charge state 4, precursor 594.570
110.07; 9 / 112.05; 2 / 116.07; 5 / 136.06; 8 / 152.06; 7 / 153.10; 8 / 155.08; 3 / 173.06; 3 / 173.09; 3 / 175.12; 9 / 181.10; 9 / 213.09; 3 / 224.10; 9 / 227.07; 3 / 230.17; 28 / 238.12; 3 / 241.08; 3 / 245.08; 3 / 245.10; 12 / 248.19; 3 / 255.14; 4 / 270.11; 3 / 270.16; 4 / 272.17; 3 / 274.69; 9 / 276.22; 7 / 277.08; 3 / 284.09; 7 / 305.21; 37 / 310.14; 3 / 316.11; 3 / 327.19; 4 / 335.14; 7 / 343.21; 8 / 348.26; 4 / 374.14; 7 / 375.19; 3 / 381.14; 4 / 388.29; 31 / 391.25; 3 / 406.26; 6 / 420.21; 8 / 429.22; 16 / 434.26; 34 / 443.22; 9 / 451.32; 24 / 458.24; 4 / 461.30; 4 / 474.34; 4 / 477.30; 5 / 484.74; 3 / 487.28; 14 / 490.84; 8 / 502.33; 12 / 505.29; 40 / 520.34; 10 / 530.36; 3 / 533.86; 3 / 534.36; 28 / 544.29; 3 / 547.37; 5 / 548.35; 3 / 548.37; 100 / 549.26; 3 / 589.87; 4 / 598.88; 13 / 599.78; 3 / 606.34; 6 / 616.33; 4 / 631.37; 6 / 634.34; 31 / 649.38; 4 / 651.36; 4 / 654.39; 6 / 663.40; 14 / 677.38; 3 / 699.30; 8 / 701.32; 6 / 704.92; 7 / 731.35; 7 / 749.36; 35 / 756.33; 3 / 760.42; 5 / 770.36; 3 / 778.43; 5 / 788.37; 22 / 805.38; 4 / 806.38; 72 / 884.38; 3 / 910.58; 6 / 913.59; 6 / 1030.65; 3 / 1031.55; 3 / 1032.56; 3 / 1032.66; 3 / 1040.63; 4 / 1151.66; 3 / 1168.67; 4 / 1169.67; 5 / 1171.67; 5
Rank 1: [TMTpro]-EAEDGPM[Oxidation]EESK[TMTpro]PK[TMTpro] [low]; or [TMTpro]-EAEDGP[Oxidation]MEESK[TMTpro]PK[TMTpro] [low]
Protein match: Troponin T, cardiac muscle (TNNT2, P45379); Protein positions: 64-76; Precursor neutral mass: 2374.251 Da
Peaks accounted for (best match): GP internal at 155.08; DG internal at 173.06; ED-H2O internal at 227.07; ED internal at 245.08; PM[Oxidation] internal at 245.10; DGP internal at 270.11; y2(2+) at 274.69; M[Oxidation]E internal at 277.08; cleaved tag at 305.21; AED internal at 316.11; PM[Oxidation]E internal at 374.14; a1 at 406.26; b1 at 434.26; y1 at 451.32; a2 at 477.30; b2-H2O at 487.28; y3(2+) at 490.84; SK[TMTpro]-H2O internal at 502.33; b2 at 505.29; SK[TMTpro] internal at 520.34; y2-H2O at 530.36; y4(2+) at 534.36; y2 at 548.37; y5-H2O(2+) at 589.87; y5(2+) at 598.88; a3 at 606.34; b3-H2O at 616.33; ESK[TMTpro]-H2O internal at 631.37; b3 at 634.34; ESK[TMTpro] internal at 649.38; y6-H2O(2+) at 654.39; y6(2+) at 663.40; b4-H2O at 731.35; b4 at 749.36; EESK[TMTpro] internal at 778.43; b5-H2O at 788.37; b5 at 806.38

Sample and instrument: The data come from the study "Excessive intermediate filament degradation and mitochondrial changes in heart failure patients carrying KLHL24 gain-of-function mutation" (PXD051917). Taxon: Homo sapiens. Digestion of the proteins employed trypsin. Fragmentation by HCD; spectra measured on Orbitrap Exploris 480.